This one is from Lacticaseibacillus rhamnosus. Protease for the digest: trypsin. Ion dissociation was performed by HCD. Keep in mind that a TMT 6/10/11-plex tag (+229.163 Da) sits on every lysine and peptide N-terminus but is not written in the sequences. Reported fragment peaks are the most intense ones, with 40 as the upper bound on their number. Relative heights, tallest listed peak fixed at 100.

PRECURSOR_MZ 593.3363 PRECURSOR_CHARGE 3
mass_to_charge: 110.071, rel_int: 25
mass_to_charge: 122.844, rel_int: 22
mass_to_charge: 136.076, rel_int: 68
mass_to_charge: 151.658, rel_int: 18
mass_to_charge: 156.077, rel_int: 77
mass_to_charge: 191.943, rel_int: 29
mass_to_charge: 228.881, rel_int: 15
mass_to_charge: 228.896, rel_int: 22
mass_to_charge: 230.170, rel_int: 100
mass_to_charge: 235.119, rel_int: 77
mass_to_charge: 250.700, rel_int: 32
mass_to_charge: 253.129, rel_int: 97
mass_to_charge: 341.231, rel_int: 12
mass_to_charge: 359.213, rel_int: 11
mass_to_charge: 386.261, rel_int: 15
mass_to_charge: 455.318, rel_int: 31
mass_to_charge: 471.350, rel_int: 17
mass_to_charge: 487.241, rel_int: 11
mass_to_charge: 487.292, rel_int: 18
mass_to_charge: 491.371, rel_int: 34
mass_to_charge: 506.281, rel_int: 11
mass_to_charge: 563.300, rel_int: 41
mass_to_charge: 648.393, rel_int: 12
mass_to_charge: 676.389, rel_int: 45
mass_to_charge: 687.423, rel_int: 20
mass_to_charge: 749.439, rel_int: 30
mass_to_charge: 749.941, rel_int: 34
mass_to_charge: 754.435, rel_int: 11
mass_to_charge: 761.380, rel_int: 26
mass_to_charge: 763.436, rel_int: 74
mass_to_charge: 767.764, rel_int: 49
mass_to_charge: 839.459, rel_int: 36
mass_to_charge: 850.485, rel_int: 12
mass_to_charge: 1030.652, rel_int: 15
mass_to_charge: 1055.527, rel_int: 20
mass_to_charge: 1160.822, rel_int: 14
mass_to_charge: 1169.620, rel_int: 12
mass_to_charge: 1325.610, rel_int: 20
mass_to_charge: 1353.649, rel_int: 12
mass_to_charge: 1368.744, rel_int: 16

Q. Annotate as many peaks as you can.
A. y1 = 156.077; y2 = 253.129; b1 = 359.213; b2 = 506.281; b3 = 563.300; b4 = 676.389; b7 = 1055.527; b9++ = 763.436; y2-H2O = 235.119; b9-H2O++ = 754.435; a4 = 648.393; KP internal = 455.318; LK internal = 471.350; SELK internal = 687.423; Imm-H = 110.071; Imm-Y = 136.076; intact tag = 230.170

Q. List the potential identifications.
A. EFGIYSELKPH (confidence 0.99)

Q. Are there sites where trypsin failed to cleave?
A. None.

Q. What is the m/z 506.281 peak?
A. Ion b2 is the peak at m/z 506.281: the first 2 residues (EF), charge 1+.